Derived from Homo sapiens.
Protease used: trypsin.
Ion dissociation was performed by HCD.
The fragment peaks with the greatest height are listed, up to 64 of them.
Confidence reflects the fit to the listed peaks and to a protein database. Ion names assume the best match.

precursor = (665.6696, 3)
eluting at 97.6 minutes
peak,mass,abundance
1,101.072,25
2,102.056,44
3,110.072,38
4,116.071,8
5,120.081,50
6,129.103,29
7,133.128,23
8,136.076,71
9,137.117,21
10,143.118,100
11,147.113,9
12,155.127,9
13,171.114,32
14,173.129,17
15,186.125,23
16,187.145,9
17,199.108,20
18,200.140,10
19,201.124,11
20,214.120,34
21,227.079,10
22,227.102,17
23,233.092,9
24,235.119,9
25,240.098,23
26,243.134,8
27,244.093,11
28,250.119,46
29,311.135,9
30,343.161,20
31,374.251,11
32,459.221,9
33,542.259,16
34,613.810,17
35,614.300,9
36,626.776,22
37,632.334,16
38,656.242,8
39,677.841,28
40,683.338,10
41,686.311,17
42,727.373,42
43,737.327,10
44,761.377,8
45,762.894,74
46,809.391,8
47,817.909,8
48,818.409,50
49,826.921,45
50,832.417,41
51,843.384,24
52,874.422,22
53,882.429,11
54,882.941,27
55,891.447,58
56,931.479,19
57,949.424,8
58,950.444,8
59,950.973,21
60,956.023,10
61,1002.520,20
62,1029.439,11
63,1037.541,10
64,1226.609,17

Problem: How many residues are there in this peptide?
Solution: Peptide length = 18 residues.

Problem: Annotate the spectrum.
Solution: 147.113 y1 +K, 374.251 y3 +AR, 632.334 y5 +EE, 761.377 y6 +E, 832.417 y7 +A, 931.479 y8 +V, 1002.520 y9 +A, 1226.609 y11 +SH, 613.810 y11++, 677.841 y12++ +Q, 727.373 y13++ +V, 762.894 y14++ +A, 826.921 y15++ +Q, 891.447 y16++ +E, 214.120 b2 +[Carbamyl]-GI, 343.161 b3 +E, 542.259 b5 +QA, 129.103 y1-H2O, 817.909 y15-H2O++, 818.409 y15-NH3++, 882.429 y16-H2O++, 882.941 y16-NH3++, 186.125 a2, 143.118 internal AV-CO, 171.114 internal AV, 243.134 internal IE, 101.072 immonium Q, 102.056 immonium E, 110.072 immonium H

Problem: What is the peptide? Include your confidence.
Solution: [Carbamyl]-GIEQAVQSHAVAEEEARK, almost certain

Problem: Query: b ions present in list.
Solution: b2, b3 and b5.

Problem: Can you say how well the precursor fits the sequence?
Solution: A theoretical m/z of 665.6679 puts the error at +2.6 ppm.